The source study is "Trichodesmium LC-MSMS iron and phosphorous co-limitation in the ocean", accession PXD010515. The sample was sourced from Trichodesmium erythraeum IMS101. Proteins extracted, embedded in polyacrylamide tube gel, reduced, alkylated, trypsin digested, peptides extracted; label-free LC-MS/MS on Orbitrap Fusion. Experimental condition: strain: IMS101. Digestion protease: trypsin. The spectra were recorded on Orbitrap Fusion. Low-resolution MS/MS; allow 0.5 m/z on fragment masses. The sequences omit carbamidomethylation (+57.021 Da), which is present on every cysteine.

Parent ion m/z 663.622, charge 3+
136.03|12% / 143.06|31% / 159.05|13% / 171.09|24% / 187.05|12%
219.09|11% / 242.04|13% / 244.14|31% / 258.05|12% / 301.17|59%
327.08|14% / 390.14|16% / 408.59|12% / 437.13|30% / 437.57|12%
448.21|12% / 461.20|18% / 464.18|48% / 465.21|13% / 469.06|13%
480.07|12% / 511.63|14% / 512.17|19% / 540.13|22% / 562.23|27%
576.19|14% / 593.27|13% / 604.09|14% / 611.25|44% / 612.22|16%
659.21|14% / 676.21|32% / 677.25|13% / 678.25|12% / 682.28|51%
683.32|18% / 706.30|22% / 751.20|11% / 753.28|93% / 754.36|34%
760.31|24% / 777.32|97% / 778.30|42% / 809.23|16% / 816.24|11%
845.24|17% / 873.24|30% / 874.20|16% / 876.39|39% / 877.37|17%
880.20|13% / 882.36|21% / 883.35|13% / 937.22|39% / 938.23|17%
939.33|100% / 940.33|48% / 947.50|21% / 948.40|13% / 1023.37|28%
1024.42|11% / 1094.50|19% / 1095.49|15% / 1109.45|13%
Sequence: M(+15.99)GM(+15.99)DHFEGIGEAAFYGPK, 0.99
Formula: C88H125N21O28S2 | Theoretical neutral mass: 1987.8444 Da | Intensity explained: 51% | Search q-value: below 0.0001 | Taxon: Trichodesmium erythraeum | Precursor neutral mass: 1987.844 Da | Order taken from the database: M1-H5, P17-K18
Assignments: 136.03 is immonium Y | 187.05 is b_2-H2O | 244.14 is y_2 | 301.17 is y_3 | 461.20 is y_9-H2O(2+) | 464.18 is y_4 | 465.21 is y_4 iso1 | 469.06 is b_8(2+) | 593.27 is y_5-H2O | 604.09 is b_5 | 611.25 is y_5 | 612.22 is y_5 iso1 | 682.28 is y_6 | 683.32 is y_6 iso1 | 751.20 is b_6 | 753.28 is y_7 | 754.36 is y_7 iso1 | 845.24 is b_15(2+) | 873.24 is b_16(2+) | 880.20 is b_7 | 882.36 is y_8 | 883.35 is y_8 iso1 | 937.22 is b_8 | 938.23 is b_8 iso1 | 939.33 is y_9 | 940.33 is y_9 iso1 | 1109.45 is y_11